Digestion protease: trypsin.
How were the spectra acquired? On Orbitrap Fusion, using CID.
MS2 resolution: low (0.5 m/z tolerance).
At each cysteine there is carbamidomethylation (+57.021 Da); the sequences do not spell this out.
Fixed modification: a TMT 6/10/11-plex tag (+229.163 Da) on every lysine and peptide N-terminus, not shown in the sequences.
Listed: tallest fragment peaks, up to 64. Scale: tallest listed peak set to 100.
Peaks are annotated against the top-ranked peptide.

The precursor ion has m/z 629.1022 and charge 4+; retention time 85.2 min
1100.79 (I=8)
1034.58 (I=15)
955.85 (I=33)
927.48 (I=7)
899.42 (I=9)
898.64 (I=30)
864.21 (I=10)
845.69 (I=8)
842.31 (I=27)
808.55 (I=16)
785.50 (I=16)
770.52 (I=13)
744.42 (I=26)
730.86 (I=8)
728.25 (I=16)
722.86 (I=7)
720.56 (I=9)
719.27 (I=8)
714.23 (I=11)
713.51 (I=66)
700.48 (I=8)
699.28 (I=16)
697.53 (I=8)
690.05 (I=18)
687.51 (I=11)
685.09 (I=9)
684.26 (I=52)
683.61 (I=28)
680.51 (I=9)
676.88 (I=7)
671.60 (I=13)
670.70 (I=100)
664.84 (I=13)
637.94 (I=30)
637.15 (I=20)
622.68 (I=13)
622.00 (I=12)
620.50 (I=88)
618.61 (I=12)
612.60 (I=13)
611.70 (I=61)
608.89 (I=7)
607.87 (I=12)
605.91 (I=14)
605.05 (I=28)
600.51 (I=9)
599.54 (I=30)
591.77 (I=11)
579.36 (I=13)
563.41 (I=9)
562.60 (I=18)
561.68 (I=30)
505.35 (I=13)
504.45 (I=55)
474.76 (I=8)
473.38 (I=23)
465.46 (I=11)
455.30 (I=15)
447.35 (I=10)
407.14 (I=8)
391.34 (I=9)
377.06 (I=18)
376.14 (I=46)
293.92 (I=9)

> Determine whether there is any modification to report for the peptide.
The answer is no.

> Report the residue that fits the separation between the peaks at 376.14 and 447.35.
The two peaks differ by 71.21; this matches alanine (A), residue mass 71.04.

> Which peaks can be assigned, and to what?
376.14	y1
447.35	y2
504.45	y3
473.38	y7 2+
391.34	b5 2+
455.30	b6 2+
561.68	b8 2+
611.70	b9 2+
676.88	b10 2+
720.56	b11 2+
842.31	b13 2+
898.64	b14 2+
927.48	y7-H2O
505.35	y3 M+1

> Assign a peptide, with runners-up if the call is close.
HSVEVQVNVMSENILTGAK
Confidence: very high, 99%

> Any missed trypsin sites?
Missed cleavages: none.

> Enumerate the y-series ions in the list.
y1, y2, y3 and y7.

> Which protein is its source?
Cytosolic acyl coenzyme A thioester hydrolase (ACOT7, O00154), residues 134 to 152.